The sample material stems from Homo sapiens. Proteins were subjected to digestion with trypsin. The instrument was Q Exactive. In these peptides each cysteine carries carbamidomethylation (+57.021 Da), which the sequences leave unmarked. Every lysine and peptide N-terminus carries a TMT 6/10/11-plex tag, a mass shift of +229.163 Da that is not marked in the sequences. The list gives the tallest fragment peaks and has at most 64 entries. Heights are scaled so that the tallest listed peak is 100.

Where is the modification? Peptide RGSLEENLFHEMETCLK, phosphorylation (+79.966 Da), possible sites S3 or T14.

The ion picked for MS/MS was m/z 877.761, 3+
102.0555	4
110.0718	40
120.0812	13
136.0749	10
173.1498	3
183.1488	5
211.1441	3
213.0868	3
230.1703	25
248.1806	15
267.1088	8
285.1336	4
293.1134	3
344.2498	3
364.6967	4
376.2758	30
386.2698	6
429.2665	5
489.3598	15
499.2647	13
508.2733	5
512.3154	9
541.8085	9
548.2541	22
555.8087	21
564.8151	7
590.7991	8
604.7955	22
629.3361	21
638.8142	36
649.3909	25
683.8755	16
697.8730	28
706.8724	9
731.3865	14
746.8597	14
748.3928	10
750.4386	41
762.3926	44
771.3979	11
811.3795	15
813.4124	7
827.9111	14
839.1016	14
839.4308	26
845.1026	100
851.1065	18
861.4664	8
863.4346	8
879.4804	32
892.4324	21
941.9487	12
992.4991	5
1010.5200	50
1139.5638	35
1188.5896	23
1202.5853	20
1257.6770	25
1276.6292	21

Checked against y8++ at 638.8142, y4 at 750.4386 and y6 at 1010.5200: S3 fits, no fit for T14. Assigned site S3: RGS(ph)LEENLFHEMETCLK.

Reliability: confident
Matched peaks: 102.06 imm E, 110.07 imm H, 120.08 imm F, 230.17 whole tag, 267.11 internal-HE, 285.13 internal-FH, 376.28 y1, 386.27 b1, 489.36 y2, 499.26 b7-H3PO4++, 512.32 b3-H3PO4, 548.25 b7++, 555.81 b8-H3PO4++, 604.80 b8++, 629.34 b9-H3PO4++, 638.81 y8++, 649.39 y3, 697.87 b10-H3PO4++, 746.86 b10++, 750.44 y4, 762.39 b11-H3PO4++, 811.38 b11++, 827.91 b12-H3PO4++, 845.10 prec-H3PO4+++, 861.47 y5-H2O, 879.48 y5, 892.43 b13-H3PO4++, 1010.52 y6, 1139.56 y7, 1257.68 b9-H3PO4, 1276.63 y8